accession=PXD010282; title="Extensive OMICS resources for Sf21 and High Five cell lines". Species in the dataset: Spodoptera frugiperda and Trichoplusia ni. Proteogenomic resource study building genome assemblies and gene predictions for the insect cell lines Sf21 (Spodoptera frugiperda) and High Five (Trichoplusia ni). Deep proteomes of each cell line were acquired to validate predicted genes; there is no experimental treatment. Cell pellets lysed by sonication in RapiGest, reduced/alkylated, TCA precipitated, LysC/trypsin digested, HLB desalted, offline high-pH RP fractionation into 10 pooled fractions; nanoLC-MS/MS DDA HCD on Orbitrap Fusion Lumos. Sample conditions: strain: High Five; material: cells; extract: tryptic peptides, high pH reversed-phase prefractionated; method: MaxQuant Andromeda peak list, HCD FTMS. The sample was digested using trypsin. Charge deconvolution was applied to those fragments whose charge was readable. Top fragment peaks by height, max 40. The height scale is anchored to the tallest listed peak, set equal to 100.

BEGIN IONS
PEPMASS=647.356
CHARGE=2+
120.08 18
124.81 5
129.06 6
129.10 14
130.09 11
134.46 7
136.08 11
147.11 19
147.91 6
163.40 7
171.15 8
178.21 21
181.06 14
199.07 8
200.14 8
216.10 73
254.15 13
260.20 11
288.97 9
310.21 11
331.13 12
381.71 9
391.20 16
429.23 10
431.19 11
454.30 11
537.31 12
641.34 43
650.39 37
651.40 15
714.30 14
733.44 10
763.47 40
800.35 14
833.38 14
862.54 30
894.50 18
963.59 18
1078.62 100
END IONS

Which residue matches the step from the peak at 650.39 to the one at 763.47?
Between the peaks lies a gap of 113.08, matching leucine or isoleucine (L/I), for which the residue mass is 113.08.

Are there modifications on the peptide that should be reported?
No, nothing to report.

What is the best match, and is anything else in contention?
  SQDTVLLNLYK (confidence 99%)

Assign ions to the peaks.
ion	m/z
y1	147.11
y4	537.31
y5	650.39
y6	763.47
y7	862.54
y8	963.59
y9	1078.62
b2	216.10
b3	331.13
y1-H2O	129.10
y1-NH3	130.09
b2-NH3	199.07
internal LLNL	454.30
imm(Y)	136.08